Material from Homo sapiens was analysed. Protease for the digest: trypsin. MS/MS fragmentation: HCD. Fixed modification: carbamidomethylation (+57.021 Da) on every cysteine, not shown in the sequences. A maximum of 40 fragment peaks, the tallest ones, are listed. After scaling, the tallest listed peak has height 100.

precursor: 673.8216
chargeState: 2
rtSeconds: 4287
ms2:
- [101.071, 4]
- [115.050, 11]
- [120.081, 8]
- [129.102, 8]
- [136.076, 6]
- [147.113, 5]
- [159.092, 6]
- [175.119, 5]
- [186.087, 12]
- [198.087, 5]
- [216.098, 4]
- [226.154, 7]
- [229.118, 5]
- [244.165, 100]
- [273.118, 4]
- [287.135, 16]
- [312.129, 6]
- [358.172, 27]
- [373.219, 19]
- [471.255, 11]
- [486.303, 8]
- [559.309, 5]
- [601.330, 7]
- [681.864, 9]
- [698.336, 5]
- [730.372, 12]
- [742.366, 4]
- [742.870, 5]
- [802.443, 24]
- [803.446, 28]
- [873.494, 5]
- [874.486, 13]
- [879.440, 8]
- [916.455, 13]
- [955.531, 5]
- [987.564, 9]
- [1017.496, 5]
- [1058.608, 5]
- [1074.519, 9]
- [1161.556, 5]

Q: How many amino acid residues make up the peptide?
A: The peptide has 12 residues.

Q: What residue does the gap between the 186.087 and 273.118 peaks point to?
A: A residue mass of 87.032, that of serine (S), matches the observed gap of 87.031.

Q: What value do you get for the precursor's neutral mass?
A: The calculation (m/z − 1.00728) × 2 returns 1345.629 Da.

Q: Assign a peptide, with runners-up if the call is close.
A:
1. (carb)-AASGTWEDLPTR | 0.99

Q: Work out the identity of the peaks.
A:
  115.050 b1
  159.092 imm W
  175.119 y1
  186.087 b2
  198.087 int. ASG-H2O
  216.098 int. ASG
  273.118 b3
  312.129 b4-H2O
  373.219 y3
  486.303 y4
  601.330 y5
  730.372 y6
  916.455 y7
  1017.496 y8
  1074.519 y9
  1161.556 y10